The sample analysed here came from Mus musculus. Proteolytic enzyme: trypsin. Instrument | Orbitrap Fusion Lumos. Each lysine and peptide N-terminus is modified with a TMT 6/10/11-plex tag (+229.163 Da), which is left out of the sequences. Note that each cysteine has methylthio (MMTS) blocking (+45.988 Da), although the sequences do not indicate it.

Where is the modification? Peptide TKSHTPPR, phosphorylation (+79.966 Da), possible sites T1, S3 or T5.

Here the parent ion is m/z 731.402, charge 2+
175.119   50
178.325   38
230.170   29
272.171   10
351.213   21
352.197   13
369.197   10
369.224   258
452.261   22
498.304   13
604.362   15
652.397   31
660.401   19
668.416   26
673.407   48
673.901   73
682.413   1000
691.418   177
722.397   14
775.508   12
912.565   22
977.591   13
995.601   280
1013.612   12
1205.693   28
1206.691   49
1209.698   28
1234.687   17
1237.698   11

Assigned site T5: TKSHT[+79.9663]PPR. There is a fit between b3 at 775.508 and b4 at 912.565 and T5, and none between b3 at 775.508 and b4 at 912.565 and S3. Take b3 at 775.508 and b4 at 912.565: this evidence fits T5 and not T1.

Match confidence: very strong
Explained peaks: 175.119 = y1 | 272.171 = y2 | 369.224 = y3 | 775.508 = b3 | 912.565 = b4 | 351.213 = y3-H2O | 352.197 = y3-NH3 | 452.261 = y4-H3PO4 | 995.601 = b5-H3PO4 | 498.304 = b5-H3PO4++ | 682.413 = prec-H3PO4++ | 722.397 = prec-H2O++ | 230.170 = whole tag